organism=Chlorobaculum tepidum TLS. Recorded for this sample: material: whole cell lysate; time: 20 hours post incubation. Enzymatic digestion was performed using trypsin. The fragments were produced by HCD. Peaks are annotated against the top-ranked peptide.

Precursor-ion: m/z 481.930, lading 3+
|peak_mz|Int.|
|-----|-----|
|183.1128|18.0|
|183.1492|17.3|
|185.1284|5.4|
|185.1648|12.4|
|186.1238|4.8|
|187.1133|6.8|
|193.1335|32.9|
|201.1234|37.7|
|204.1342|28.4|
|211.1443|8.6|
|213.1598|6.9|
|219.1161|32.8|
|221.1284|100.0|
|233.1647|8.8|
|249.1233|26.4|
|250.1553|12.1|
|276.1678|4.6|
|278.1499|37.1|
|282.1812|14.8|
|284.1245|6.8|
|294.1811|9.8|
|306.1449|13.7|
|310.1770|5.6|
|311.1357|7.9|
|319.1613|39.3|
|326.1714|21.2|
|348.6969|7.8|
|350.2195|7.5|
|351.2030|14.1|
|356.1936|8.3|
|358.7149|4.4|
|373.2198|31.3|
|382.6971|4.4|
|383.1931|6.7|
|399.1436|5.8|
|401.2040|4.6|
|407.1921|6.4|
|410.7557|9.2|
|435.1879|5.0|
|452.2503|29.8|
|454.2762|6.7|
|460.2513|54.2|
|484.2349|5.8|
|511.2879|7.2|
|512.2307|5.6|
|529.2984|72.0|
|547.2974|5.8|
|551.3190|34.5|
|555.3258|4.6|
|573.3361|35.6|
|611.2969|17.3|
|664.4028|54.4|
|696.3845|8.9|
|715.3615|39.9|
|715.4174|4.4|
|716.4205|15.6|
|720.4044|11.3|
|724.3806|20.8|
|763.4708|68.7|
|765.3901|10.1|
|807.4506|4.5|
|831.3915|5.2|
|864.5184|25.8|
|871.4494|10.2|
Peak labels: 185.1648 -> a2, 187.1133 -> y3++, 213.1598 -> b2, 276.1678 -> y2, 350.2195 -> b3, 356.1936 -> y3-NH3, 373.2198 -> y3, 460.2513 -> y4, 547.2974 -> b6-CH4SO, 555.3258 -> y5-H2O, 573.3361 -> y5, 611.2969 -> b6, 696.3845 -> a7, 720.4044 -> y6, 724.3806 -> b7, 807.4506 -> b8-CH4SO, 871.4494 -> b8
Putative IDs:
1. LVHM(+15.99)GGIFLSPTR 0.99
Modifications: oxidation on M4
Chemical formula: C65H106N18O17S
Theoretical neutral mass: 1442.7704 Da
Bonds covered: 8 of 12
Species: Chlorobaculum tepidum
Neutral mass: 1442.768 Da
Order not shown by the fragments: L1-V2, M4-G6, T12-R13
Probably mixed in: VTVIVTGFK/2 at m/z 482.30, with 201.1234 -> b2, 294.1811 -> y2, 351.2030 -> y3, 452.2503 -> y4, 551.3190 -> y5, 664.4028 -> y6, 763.4708 -> y7, 864.5184 -> y8